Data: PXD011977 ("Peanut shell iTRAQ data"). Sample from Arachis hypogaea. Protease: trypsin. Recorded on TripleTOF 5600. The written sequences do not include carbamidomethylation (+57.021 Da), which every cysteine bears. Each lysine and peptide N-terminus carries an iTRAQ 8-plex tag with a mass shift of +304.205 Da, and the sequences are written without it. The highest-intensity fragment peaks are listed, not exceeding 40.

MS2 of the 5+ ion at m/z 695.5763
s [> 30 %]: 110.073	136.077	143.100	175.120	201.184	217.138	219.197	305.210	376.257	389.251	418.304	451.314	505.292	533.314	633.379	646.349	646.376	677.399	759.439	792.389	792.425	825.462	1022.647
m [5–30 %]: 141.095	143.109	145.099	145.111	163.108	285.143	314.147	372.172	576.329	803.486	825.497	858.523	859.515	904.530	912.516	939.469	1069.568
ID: LN[Deamidated]GKPFSLSDAEYFVFHSPYNK (prob. 0.70)
Peak assignments:
ion	m/z
immonium H	110.07
immonium Y	136.08
intact tag	305.21
b1	418.30
y1	451.31
b2	533.31
b7++	677.40
y4	825.46
y5	912.52
b4	1022.65